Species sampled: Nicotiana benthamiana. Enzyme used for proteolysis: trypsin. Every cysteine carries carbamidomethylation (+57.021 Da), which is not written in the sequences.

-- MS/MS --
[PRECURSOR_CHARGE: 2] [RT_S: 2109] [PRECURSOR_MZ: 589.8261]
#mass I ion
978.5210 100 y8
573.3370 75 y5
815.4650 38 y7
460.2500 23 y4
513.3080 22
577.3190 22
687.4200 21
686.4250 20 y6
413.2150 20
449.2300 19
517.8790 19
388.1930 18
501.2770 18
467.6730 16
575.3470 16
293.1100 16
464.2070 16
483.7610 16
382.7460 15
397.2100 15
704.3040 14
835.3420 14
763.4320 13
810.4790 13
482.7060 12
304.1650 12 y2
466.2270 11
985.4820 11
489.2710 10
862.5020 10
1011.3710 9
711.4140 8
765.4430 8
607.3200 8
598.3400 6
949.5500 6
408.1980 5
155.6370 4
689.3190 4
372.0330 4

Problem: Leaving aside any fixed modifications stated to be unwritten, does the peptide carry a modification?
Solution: No.

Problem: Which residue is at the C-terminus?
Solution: R (arginine).

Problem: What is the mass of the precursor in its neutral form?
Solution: 1177.638 Da, the result of (m/z minus 1.00728) times 2.

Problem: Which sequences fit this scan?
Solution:
* SLYEILGVER [0.99]

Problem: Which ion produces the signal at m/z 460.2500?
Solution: Ion: y4. m/z: 460.2500. Corresponds to the last 4 residues (GVER), charge 1+.

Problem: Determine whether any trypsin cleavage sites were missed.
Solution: The peptide contains none.